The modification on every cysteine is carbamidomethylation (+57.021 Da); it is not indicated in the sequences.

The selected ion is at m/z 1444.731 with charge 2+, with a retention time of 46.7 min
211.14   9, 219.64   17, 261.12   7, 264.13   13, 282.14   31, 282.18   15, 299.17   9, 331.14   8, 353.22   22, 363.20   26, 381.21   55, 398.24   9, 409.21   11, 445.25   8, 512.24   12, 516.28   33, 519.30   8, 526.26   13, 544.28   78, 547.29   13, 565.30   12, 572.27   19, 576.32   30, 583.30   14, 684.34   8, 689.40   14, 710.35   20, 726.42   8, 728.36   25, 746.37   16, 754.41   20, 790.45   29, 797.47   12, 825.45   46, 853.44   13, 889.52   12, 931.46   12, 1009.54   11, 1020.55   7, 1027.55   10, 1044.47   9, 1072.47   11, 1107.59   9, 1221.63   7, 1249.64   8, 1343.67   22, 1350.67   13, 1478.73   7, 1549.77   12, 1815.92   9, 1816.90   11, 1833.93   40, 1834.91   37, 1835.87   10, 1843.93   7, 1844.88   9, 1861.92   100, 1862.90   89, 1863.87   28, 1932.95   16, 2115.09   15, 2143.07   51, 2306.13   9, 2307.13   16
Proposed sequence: TTPPSVYPLAPGSAAQT[Formyl]NSMVTLGCLVK
Match probability: 85%
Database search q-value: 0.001; Stretches of unproven order: P3-V6, P8-L9, P11-A14, C25-K28
Peak labels: b3-H2O = 282.14, internal PLA = 282.18, internal LGC = 331.14, internal PPSV = 381.21, internal MVTL = 445.25, internal PGSAAQ = 512.24, y4 = 519.30, internal PPSVY = 544.28, b6-H2O = 565.30, y5 = 576.32, b6 = 583.30, y6 = 689.40, b7-H2O = 728.36, b7 = 746.37, y7 = 790.45, y8 = 889.52, y18++ = 931.46, b10-H2O = 1009.54, y9 = 1020.55, b10 = 1027.55, y10 = 1107.59, y11 = 1221.63, y26++ = 1343.67, y12 = 1350.67, y13 = 1478.73, y14 = 1549.77, y18-H2O = 1843.93, y18-NH3 = 1844.88, y18 = 1861.92, y19 = 1932.95, y21 = 2143.07, y22 = 2306.13, y22 13C = 2307.13

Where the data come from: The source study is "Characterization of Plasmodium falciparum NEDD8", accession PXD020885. Organism of origin: Saccharomyces cerevisiae. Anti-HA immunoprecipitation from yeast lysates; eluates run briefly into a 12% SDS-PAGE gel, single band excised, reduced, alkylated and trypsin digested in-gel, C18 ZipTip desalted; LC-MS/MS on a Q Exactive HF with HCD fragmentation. Experimental condition: strain: BY4741; material: anti-HA immunoprecipitate of cell lysate; genotype: rub1 deletion expressing HA-tagged yeast Rub1; treatment: anti-HA immunoprecipitation; medium: YPD; extract: in-gel tryptic digest. Proteolytic enzyme: trypsin. The instrument in this experiment was Q Exactive HF; ions were fragmented by HCD.